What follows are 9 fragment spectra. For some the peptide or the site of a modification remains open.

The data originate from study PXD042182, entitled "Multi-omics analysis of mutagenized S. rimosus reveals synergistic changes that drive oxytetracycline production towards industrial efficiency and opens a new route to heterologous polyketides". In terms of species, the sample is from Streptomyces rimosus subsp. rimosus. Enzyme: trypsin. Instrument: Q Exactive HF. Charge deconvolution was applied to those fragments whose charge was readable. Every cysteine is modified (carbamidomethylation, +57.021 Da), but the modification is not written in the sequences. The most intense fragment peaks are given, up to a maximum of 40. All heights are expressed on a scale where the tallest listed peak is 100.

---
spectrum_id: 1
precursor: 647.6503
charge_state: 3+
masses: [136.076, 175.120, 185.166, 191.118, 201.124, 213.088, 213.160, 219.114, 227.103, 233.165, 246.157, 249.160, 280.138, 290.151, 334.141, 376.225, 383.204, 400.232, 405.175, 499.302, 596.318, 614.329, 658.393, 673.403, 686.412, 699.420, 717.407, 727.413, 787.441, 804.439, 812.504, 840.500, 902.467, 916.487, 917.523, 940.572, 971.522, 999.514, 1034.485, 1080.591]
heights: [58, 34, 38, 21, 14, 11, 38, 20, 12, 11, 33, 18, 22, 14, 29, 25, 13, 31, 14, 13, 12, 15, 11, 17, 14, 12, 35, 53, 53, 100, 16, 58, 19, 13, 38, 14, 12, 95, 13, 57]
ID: AFDVNSYDLENGNLTIR, 0.90
Fragment assignments: 136.076 (immonium Y), 787.441 (y7), 175.120 (y1), 334.141 (b3), 191.118 (a2), 219.114 (b2), 673.403 (y6), 916.487 (y8)

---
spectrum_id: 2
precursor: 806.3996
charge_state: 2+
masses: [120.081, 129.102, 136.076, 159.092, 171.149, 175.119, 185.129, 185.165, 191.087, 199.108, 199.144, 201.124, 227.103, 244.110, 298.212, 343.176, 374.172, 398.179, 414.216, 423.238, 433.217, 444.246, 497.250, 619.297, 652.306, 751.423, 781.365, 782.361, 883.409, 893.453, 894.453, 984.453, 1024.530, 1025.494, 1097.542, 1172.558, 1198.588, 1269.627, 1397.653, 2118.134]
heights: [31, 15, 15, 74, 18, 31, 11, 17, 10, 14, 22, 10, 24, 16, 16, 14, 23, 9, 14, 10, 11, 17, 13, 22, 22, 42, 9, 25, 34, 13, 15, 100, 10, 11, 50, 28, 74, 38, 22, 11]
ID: VGWATITTYWSGNR, 0.99
Fragment assignments: 984.453 (y8), 159.092 (immonium W), 1198.588 (y10), 1097.542 (y9), 1269.627 (y11), 883.409 (y7), 175.119 (y1), 782.361 (y6), 619.297 (y5), 244.110 (int. GW), 129.102 (a2), 136.076 (immonium Y), 343.176 (b3), 414.216 (b4), 497.250 (b5-H2O), 433.217 (y4)

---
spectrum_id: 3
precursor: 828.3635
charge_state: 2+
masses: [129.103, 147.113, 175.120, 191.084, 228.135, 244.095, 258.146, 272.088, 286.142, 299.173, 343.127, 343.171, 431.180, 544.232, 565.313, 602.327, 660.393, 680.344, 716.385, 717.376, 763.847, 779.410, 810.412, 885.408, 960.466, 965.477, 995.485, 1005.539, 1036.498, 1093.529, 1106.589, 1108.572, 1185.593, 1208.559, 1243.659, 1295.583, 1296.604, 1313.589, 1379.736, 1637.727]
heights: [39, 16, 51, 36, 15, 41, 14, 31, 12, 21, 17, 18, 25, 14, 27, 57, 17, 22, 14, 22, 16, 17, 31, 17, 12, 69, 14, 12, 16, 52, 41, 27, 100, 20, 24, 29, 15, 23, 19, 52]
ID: DSSASDGAGEVDVQYR, 0.99
Fragment assignments: 965.477 (y8), 1093.529 (y10), 175.120 (y1), 244.095 (int. DGA), 272.088 (b3-H2O), 1295.583 (y12), 565.313 (y4), 680.344 (y5), 1208.559 (y11), 343.127 (b4-H2O), 779.410 (y6), 1036.498 (y9), 286.142 (int. GEV)

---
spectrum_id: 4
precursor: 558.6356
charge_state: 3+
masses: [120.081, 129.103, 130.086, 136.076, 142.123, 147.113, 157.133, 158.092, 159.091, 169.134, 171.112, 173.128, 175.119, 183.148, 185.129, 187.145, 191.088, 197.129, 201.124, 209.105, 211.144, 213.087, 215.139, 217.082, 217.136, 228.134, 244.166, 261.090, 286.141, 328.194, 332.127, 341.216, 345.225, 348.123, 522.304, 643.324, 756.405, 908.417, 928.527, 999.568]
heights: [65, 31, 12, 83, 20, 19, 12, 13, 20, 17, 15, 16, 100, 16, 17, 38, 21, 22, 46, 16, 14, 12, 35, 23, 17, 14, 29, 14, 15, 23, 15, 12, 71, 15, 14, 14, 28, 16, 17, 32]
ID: LTTDMIAYTVAHIPK, 0.90
Fragment assignments: 136.076 (immonium Y), 187.145 (a2), 215.139 (b2), 999.568 (y9), 129.103 (y1-H2O), 244.166 (y2), 197.129 (b2-H2O), 147.113 (y1), 928.527 (y8), 348.123 (int. TDM), 130.086 (y1-NH3)

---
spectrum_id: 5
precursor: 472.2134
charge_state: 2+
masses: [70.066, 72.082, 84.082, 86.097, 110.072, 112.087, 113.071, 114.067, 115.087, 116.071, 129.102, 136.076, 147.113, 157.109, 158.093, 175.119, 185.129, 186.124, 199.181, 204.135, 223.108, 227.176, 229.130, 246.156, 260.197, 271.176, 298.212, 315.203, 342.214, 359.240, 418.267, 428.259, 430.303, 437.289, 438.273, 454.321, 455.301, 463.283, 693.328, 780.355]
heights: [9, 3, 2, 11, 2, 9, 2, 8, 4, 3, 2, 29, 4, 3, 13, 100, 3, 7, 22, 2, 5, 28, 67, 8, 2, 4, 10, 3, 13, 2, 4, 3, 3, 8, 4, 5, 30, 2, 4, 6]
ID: YSCDTGLK, 0.90
Fragment assignments: 136.076 (immonium Y), 86.097 (immonium L/I), 780.355 (y7), 223.108 (a2), 147.113 (y1), 693.328 (y6), 418.267 (y4), 129.102 (y1-H2O), 260.197 (y2), 84.082 (immonium K-NH3)

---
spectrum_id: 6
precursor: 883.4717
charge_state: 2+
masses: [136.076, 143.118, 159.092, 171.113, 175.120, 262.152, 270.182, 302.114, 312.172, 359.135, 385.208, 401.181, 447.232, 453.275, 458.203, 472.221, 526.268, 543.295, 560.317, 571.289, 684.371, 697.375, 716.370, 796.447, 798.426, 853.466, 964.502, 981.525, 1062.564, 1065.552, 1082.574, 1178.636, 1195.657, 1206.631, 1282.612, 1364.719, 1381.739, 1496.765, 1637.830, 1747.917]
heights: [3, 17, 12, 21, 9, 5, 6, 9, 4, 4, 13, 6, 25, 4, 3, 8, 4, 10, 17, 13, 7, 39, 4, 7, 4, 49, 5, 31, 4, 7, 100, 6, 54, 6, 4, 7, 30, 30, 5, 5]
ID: GIVDWLTQGVHLGQSR, 0.99
Fragment assignments: 1082.574 (y10), 1195.657 (y11), 853.466 (y8), 697.375 (y6), 981.525 (y9), 1381.739 (y12), 1496.765 (y13), 447.232 (y4), 171.113 (b2), 143.118 (a2), 560.317 (y5), 385.208 (b4), 571.289 (b5), 159.092 (immonium W), 543.295 (y5-NH3), 175.120 (y1), 302.114 (int. DW), 796.447 (y7), 1364.719 (y12-NH3), 684.371 (b6), 1065.552 (y10-NH3), 401.181 (int. VDW), 1178.636 (y11-NH3), 270.182 (b3), 1206.631 (b11), 964.502 (y9-NH3), 262.152 (y2), 798.426 (y14++)

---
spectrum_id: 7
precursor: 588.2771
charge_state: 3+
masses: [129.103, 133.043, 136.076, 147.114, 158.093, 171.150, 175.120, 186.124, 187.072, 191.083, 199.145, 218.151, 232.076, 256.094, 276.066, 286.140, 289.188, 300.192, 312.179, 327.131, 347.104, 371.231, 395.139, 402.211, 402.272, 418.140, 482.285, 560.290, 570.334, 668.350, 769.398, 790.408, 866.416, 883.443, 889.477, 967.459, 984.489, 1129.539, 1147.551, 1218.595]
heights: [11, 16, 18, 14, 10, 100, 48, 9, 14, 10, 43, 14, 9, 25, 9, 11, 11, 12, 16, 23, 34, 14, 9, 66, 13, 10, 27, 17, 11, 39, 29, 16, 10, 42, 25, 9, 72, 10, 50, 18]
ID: VVADCAYTNTGEGLHR, 0.99
Fragment assignments: 171.150 (a2), 984.489 (y9), 1147.551 (y10), 175.120 (y1), 199.145 (b2), 883.443 (y8), 668.350 (y6), 347.104 (int. ADC), 769.398 (y7), 482.285 (y4), 1218.595 (y11), 136.076 (immonium Y), 312.179 (y2), 133.043 (immonium C(cam)), 187.072 (int. AD), 286.140 (int. VAD), 866.416 (y8-NH3), 158.093 (y1-NH3), 418.140 (int. ADCA), 1129.539 (y10-H2O), 232.076 (int. CA), 967.459 (y9-NH3), 395.139 (int. CAY), 276.066 (int. DC)

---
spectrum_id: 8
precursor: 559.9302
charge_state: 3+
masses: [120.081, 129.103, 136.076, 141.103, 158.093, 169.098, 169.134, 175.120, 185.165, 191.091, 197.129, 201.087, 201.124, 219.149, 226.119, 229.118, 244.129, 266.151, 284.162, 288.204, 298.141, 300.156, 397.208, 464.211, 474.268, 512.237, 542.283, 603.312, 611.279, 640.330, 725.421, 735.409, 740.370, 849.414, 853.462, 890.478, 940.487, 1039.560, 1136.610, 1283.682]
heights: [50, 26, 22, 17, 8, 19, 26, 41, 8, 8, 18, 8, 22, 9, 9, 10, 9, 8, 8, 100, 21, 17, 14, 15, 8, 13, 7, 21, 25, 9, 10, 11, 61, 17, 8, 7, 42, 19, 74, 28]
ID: LAYQAYEEVFSSDR, 0.60
Fragment assignments: 120.081 (immonium F), 175.120 (y1), 611.279 (y5), 136.076 (immonium Y), 464.211 (y4), 158.093 (y1-NH3)

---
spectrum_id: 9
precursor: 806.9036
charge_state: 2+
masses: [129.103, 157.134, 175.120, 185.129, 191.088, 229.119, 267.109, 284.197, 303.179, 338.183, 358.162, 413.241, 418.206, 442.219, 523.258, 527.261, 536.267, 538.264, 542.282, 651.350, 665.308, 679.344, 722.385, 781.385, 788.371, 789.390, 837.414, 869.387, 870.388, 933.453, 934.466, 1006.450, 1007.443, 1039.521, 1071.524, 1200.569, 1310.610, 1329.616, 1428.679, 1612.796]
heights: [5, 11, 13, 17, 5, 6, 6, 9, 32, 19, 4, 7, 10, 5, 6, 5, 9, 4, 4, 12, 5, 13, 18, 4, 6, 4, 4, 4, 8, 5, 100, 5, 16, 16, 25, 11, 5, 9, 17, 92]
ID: AIVEEHPDAIAEYR, 0.99
Fragment assignments: 934.466 (y8), 1612.796 (prec), 1071.524 (y9), 338.183 (y2), 722.385 (y6), 185.129 (b2), 1428.679 (y12), 175.120 (y1), 679.344 (b6), 651.350 (y5), 1200.569 (y10), 157.134 (a2), 1329.616 (y11), 284.197 (b3), 536.267 (y9++), 413.241 (b4), 267.109 (int. EH), 229.119 (int. VE), 665.308 (y11++), 527.261 (y9-H2O++), 542.282 (b5), 837.414 (y7), 358.162 (int. VEE), 538.264 (y4)